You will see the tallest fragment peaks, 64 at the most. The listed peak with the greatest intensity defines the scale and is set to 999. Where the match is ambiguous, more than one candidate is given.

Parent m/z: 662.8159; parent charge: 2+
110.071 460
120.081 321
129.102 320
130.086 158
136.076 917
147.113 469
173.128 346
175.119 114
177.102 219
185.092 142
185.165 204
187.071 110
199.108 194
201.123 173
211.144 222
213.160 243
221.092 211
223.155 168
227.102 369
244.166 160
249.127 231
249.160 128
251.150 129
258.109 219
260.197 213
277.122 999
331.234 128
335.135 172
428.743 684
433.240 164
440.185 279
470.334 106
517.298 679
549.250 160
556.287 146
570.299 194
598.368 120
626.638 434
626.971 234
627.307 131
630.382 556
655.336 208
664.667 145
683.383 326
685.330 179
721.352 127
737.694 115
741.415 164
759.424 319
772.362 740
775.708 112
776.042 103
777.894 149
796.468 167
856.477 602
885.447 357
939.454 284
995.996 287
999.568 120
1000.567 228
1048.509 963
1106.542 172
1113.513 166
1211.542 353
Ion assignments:
175.119 y1
556.287 y4
685.330 y5
772.362 y6
885.447 y7
1048.509 y8
1211.542 y9
277.122 b2
440.185 b3
249.127 a2
120.081 immonium F
136.076 immonium Y
Assignment: IM[Dioxidation]YLSEAYFR
Chance of being right: 90%
Modified residues: dioxidation on M2
Elemental formula: C61H89N13O18S
Backbone bonds with an ion: 7 of 9
From protein: Sulfide:quinone oxidoreductase, mitochondrial (SQOR, Q9Y6N5)
Protein positions: 208-217
Taxon: Homo sapiens
Measured neutral mass: 1323.617 Da
Order not shown by the fragments: A7-F9

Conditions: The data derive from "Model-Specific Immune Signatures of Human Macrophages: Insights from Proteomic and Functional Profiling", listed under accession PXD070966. Organism of origin: Homo sapiens. The study compares the proteomes of primary human blood monocyte-derived macrophages with the macrophage-like cell line models THP-1 and BLaER1. Cells were left untreated or stimulated with IFN-gamma or IL-4 for 6, 24 or 48 hours and analysed by label-free proteomics alongside metabolic assays. These runs are primary macrophages from one donor, IFN-gamma-stimulated or untreated at 48 hours. Sample conditions: material: PBMC-derived macrophages; treatment: untreated; time: 48 h; medium: RPMI-1640 with 5% human serum and M-CSF. The enzyme used for digestion was trypsin. Peptides were fragmented with HCD and the spectra were recorded on Orbitrap Exploris 480.